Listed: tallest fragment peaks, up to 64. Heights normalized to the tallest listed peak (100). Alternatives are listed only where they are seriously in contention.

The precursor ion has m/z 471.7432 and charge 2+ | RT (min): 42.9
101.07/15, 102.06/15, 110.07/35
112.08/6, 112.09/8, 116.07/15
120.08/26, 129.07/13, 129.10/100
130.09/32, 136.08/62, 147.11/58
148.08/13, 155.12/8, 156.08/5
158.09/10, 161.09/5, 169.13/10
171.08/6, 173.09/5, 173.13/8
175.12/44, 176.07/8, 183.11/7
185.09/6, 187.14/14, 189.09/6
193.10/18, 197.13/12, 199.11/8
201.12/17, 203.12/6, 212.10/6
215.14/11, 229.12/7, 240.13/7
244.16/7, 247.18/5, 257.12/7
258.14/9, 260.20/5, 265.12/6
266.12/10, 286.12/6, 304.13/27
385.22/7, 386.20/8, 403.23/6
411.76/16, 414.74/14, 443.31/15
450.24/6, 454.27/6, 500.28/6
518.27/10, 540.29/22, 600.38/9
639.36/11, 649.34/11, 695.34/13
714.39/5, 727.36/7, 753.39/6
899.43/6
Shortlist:
  (fo)-FQVHQQK [0.85]
  other [0.15]
Mods: formylation on the N-terminus
Formula: C42H63N13O12
Share of listed intensity explained: 42%
Bond coverage: 5 of 6
Protein: Guanine nucleotide-exchange factor SEC12 (Preb, Q9WUQ2)
Residues: 95-101
Precursor neutral mass: 941.472 Da
Residues the ladder does not order: none
Fragment annotation:
  101.07 imm. Q
  110.07 imm. H
  120.08 imm. F
  129.10 y1-H2O
  130.09 y1-NH3
  147.11 y1
  148.08 a1
  176.07 b1
  258.14 y2-NH3
  286.12 b2-H2O
  304.13 b2
  386.20 y3-NH3
  403.23 y3
  540.29 y4
  639.36 y5

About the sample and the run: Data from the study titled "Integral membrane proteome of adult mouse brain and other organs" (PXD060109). The sample was sourced from Mus musculus. Sample details: genotype: wild type; material: spleen; extract: integral membrane fraction (carbonate-extracted); time: adult. Enzyme: trypsin.